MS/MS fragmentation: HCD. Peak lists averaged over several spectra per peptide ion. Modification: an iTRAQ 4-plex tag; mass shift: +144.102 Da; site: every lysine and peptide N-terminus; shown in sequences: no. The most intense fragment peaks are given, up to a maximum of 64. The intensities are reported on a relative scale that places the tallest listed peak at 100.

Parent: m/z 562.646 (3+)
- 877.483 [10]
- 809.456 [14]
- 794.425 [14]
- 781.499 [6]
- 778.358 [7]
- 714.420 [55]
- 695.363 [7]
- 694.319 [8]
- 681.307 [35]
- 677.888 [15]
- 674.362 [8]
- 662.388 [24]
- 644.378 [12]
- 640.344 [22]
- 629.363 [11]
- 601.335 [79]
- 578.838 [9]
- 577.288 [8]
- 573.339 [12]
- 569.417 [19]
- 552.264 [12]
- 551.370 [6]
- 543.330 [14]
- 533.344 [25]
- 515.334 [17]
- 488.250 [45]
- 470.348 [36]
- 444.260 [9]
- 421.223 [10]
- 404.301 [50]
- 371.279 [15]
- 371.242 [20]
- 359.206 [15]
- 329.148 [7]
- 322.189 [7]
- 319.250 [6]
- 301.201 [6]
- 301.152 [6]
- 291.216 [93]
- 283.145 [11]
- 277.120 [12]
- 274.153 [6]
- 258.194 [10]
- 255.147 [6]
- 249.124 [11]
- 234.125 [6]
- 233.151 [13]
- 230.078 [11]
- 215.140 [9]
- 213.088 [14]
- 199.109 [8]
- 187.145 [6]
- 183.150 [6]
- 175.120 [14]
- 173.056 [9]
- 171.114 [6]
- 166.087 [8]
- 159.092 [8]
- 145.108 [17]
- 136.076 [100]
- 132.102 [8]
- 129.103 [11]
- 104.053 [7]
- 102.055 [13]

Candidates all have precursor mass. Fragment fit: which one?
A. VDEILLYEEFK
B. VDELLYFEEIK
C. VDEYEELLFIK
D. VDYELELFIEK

The answer is B.

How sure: near certain
Peaks accounted for:
- 102.055: imm E
- 136.076: imm Y
- 145.108: cleaved tag
- 249.124: internal FE-CO
- 277.120: internal FE
- 291.216: y1
- 359.206: b2
- 404.301: y2
- 488.250: b3
- 515.334: y3-H2O
- 533.344: y3
- 573.339: a4
- 601.335: b4
- 644.378: y4-H2O
- 662.388: y4
- 714.420: b5
- 809.456: y5
- 877.483: b6